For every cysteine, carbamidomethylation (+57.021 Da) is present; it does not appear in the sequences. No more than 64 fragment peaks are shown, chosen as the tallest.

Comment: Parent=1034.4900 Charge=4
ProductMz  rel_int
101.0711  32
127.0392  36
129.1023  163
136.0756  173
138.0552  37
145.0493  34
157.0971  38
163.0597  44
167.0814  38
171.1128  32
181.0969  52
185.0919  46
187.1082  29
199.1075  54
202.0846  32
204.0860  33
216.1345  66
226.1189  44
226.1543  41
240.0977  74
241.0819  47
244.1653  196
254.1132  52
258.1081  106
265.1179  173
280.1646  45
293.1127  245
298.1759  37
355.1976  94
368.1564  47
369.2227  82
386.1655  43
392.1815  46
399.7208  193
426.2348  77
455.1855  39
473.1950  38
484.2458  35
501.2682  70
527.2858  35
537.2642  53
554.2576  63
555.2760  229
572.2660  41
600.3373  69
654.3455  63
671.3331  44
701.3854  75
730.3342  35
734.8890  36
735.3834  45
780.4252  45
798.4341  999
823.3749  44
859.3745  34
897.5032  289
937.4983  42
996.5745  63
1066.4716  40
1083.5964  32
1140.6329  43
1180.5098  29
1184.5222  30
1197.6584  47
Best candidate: YEVSKSENENQEQIEESKEQQEPSSGGSVVPTVQEPK via the M+1 peak, probability 0.90
Source protein: Protein disulfide-isomerase TMX3 (TMX3, Q96JJ7)
Location: 410-446
Protein's organism: Homo sapiens
Order not fixed by the main ion series: Y1-E2, S4-E7, N8-E9, Q11-E22, P23-S25, P36-K37
Identified fragments:
244.1653  y2
187.1082  y3++
501.2682  y4
600.3373  y5
701.3854  y6
798.4341  y7
399.7208  y7++
897.5032  y8
996.5745  y9
1083.5964  y10
1140.6329  y11
1197.6584  y12
734.8890  y15++
293.1127  b2
392.1815  b3
823.3749  b7
1066.4716  b9
1180.5098  b10
129.1023  y1-H2O
226.1543  y2-H2O
355.1976  y3-H2O
484.2458  y4-NH3
780.4252  y7-H2O
265.1179  a2
157.0971  internal PS-CO
167.0814  internal PS-H2O
171.1128  internal PT-CO
181.0969  internal PT-H2O
185.0919  internal PS
199.1075  internal PT
202.0846  internal SGG
216.1345  internal SK
240.0977  internal QE-H2O
258.1081  internal QE
280.1646  internal VPT-H2O
298.1759  internal VPT
368.1564  internal QEQ-H2O
386.1655  internal QEQ
426.2348  internal PTVQ
555.2760  internal PTVQE
101.0711  imm Q
136.0756  imm Y

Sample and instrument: This one is from Homo sapiens. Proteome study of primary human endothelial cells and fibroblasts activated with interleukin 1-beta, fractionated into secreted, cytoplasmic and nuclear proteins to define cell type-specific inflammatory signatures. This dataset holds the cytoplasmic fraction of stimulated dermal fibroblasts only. Enzyme: trypsin. These are HCD spectra.